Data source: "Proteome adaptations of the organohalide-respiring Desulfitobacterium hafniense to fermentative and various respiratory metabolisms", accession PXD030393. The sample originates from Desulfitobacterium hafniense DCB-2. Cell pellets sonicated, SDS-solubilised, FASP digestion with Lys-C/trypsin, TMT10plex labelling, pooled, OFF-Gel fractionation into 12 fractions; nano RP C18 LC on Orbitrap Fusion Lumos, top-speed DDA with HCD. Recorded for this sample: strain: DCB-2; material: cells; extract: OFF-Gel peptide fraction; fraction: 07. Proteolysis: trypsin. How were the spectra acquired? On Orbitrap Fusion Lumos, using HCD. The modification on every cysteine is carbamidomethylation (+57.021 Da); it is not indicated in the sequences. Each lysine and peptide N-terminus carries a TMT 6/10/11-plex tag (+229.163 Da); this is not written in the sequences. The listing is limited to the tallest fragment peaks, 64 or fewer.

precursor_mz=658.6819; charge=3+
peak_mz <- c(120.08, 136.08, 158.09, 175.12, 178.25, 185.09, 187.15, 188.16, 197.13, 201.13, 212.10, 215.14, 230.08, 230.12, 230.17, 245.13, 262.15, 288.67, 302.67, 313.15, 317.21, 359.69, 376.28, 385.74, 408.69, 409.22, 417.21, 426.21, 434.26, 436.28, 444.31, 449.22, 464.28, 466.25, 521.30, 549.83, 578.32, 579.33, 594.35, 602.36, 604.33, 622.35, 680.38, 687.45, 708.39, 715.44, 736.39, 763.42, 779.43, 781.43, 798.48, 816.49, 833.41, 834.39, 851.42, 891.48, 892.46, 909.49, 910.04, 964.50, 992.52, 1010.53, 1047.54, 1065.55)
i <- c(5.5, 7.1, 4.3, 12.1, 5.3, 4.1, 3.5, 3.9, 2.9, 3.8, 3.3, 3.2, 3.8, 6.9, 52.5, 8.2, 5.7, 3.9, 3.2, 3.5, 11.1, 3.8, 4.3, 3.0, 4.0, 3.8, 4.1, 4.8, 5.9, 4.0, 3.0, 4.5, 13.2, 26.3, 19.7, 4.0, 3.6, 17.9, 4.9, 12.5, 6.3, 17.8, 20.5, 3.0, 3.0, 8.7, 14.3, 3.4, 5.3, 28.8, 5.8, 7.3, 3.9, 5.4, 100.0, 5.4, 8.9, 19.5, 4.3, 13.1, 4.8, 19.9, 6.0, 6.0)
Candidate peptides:
* SFGTNDLTQTTLGFSR, 0.99
Monoisotopic mass: 1973.0057 Da
Precursor error: +9.2 ppm
Intensity explained: 81%
Cleavages seen: 15 of 15
Protein's organism: Desulfitobacterium hafniense
Observed mass: 1973.024 Da
Order not shown by the fragments: none
Peak labels: 851.42 b6, 230.17 cleaved tag, 781.43 y7, 466.25 y4, 680.38 y6, 1010.53 y9, 521.30 b3, 909.49 y8, 579.33 y5, 622.35 b4, 736.39 b5, 464.28 b2, 964.50 b7, 175.12 y1, 317.21 b1, 892.46 y8-17, 245.13 y2-17, 230.12 int(TQ), 604.33 b4-18, 1047.54 b8-18, 1065.55 b8, 262.15 y2, 120.08 immonium F, 891.48 y8-18, 834.39 b6-17, 594.35 a4, 992.52 y9-18, 449.22 y4-17, 158.09 y1-17, 436.28 a2, 833.41 b6-18, 230.08 int(ND), 409.22 y3, 187.15 int(LT-28), 763.42 y7-18, 212.10 int(TQ-18), 215.14 int(LT), 708.39 a5, 197.13 int(LT-18)